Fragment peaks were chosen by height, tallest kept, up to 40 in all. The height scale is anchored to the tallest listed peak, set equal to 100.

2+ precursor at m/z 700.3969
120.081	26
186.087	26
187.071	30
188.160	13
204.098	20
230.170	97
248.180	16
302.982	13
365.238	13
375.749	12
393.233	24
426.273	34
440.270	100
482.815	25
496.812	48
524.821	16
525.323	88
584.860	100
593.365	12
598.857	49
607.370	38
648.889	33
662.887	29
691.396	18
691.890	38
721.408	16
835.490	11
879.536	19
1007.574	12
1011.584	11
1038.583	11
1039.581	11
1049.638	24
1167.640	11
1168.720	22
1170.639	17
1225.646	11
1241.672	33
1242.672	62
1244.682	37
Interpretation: [+229.1629]-YK[+229.1629]ELGFQG [99%]
Calculated mass: 1398.7913 Da
Explained intensity: 46%
Backbone bonds with an ion: 6 of 7
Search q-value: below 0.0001
Protein match: Myoglobin (MB, P68082)
Location: 147-154
Observed mass: 1398.779 Da
Order taken from the database: K2-E3
Identified fragments: 120.081 immonium F, 186.087 y2-H2O, 187.071 y2-NH3, 204.098 y2, 230.170 intact tag, 365.238 a1, 393.233 b1, 496.812 b4^2, 525.323 b5^2, 598.857 b6^2, 662.887 b7^2, 691.396 precursor-H2O^2, 691.890 precursor-NH3^2, 879.536 b3, 1007.574 y7, 1049.638 b5

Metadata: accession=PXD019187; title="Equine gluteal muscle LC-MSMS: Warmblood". Material from Equus caballus was analysed. Snap-frozen gluteal muscle in RIPA buffer; FASP trypsin digest; C18 desalting; TMT10 labelling, pooled; OFFGEL fractionation into 12 fractions; EASY-nLC 1200 C18 nano-LC; Q Exactive HF-X, top 20 HCD. Experimental condition: strain: Warmblood; material: gluteus medius muscle; mixed groups: myofibrillar myopathy and control horses in one TMT10 set; extract: RIPA buffer protein extract, tryptic peptides. The sample was digested using trypsin.